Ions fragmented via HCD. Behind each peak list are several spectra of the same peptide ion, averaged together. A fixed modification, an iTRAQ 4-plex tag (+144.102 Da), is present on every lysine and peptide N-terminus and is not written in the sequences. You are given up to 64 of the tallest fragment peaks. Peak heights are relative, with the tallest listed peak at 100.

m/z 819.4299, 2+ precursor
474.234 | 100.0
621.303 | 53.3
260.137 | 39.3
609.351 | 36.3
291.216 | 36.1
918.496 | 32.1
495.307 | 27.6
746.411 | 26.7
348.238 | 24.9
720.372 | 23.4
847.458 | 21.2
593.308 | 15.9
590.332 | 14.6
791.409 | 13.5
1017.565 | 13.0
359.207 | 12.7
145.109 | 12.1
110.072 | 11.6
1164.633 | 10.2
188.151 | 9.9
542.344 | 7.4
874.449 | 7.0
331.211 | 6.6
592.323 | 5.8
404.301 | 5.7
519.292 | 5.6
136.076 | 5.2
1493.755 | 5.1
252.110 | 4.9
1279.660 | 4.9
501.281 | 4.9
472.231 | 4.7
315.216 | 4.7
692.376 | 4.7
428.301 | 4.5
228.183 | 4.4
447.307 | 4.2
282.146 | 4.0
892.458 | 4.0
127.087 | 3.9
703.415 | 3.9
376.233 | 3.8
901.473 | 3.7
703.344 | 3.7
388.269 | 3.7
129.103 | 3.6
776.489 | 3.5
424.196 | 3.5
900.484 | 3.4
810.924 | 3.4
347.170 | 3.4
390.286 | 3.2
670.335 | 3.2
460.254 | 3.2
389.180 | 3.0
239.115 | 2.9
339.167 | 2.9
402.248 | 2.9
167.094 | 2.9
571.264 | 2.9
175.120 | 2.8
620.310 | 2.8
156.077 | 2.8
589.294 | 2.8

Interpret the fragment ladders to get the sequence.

With a charge of 2+, the precursor at m/z 819.4299 amounts to 1636.845 Da as a neutral molecule.

The y-ion series, read from the C-terminus, with a start of 19.018 (water plus a proton):
y1 291.216: +272.198 = K(+144.10)
y2 348.238: +57.022 = G
y3 495.307: +147.069 = F
y4 609.351: +114.044 = N
y5 746.411: +137.060 = H
y6 847.458: +101.047 = T
y7 918.496: +71.038 = A
y8 1017.565: +99.069 = V
y9 1164.633: +147.068 = F
y10 1279.660: +115.027 = D
From the last y ion to the whole peptide (MH+): 358.19 = maybe D + V, after taking off the terminal +144.10; order not shown

The b ladder begins at 1.007 (a proton) and is read from the N-terminus:
b1 260.137: +259.130 = D with the terminal +144.10
b2 359.207: +99.070 = V
b3 474.234: +115.027 = D
b4 621.303: +147.069 = F
b5 720.372: +99.069 = V
b6 791.409: +71.037 = A
b7 892.458: +101.049 = T

The matched peptide reads DVDFVATHNFGK and has a calculated mass of 1636.845 Da.

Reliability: 99%
Peak assignments:
| m/z | ion |
|---|---|
| 474.234 | b3 |
| 621.303 | b4 |
| 260.137 | b1 |
| 609.351 | y4 |
| 291.216 | y1 |
| 918.496 | y7 |
| 495.307 | y3 |
| 746.411 | y5 |
| 348.238 | y2 |
| 720.372 | b5 |
| 847.458 | y6 |
| 593.308 | a4 |
| 791.409 | b6 |
| 1017.565 | y8 |
| 359.207 | b2 |
| 145.109 | cleaved tag |
| 110.072 | imm. H |
| 1164.633 | y9 |
| 874.449 | b7-H2O |
| 331.211 | a2 |
| 592.323 | y4-NH3 |
| 252.110 | int HN |
| 1279.660 | y10 |
| 692.376 | a5 |
| 892.458 | b7 |
| 901.473 | y7-NH3 |
| 424.196 | int ATHN |
| 900.484 | y7-H2O |
| 810.924 | precursor-NH3++ |
| 239.115 | int TH |